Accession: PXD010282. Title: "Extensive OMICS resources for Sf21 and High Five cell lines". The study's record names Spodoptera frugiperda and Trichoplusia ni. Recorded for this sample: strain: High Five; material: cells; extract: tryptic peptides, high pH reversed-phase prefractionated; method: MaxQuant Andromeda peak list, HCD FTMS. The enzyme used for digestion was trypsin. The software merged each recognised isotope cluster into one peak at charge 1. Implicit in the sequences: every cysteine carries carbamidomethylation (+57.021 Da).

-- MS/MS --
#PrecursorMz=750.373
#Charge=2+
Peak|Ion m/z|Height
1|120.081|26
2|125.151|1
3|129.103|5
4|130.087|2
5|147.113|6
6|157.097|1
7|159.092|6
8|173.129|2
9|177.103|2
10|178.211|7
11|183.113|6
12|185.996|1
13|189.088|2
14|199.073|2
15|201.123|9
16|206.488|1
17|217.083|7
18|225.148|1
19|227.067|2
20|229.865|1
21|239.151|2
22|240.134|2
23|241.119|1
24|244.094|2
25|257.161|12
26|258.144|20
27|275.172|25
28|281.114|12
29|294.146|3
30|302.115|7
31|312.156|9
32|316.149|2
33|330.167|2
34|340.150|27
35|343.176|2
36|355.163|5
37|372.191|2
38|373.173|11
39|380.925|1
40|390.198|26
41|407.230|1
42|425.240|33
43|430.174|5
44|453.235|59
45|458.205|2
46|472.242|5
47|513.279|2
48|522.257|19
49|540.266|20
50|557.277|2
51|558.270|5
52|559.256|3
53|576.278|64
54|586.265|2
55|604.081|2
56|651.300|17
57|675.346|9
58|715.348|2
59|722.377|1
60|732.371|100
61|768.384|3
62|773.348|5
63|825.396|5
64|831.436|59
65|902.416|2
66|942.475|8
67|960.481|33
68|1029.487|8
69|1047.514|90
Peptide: [Gln->pyro-Glu]-QDLLSEVGVWDQK
Confidence: confident, 99%
Modifications: cyclisation to pyroglutamate on the N-terminus
Molecular formula: C67H102N16O23
Calculated mass: 1498.7304 Da
Matched intensity: 88%
Cleavages seen: 11 of 12
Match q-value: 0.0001
Protein match: Small ribosomal subunit protein mS31 (LOC113501796, A0A7E5WDV3)
Protein positions: 344-356
Protein's organism: Trichoplusia ni
Order not fixed by the main ion series: Q1-D2
Matched peaks: [(129.10, "y1-H2O+"), (130.09, "y1-NH3+"), (147.11, "y1+"), (157.10, "VG internal"), (159.09, "imm W"), (173.13, "LS-CO internal"), (183.11, "LS-H2O internal"), (189.09, "SE-CO internal"), (199.07, "a2+"), (201.12, "LS internal"), (217.08, "SE internal"), (227.07, "b2+"), (244.09, "DQ internal"), (257.16, "y2-H2O+"), (258.14, "y2-NH3+"), (275.17, "y2+"), (302.12, "WD internal"), (312.16, "a3+"), (316.15, "SEV internal"), (330.17, "LSE internal"), (340.15, "b3+"), (343.18, "GVW internal"), (372.19, "y3-H2O+"), (373.17, "y3-NH3+"), (390.20, "y3+"), (425.24, "a4+"), (430.17, "WDQ internal"), (453.24, "b4+"), (458.21, "GVWD internal"), (522.26, "b5-H2O+"), (540.27, "b5+"), (558.27, "y4-H2O+"), (559.26, "y4-NH3+"), (576.28, "y4+"), (651.30, "b6-H2O+"), (675.35, "y5+"), (715.35, "y6-NH3+"), (732.37, "y6+"), (768.38, "b7+"), (825.40, "b8+"), (831.44, "y7+"), (942.48, "y8-H2O+"), (960.48, "y8+"), (1047.51, "y9+")]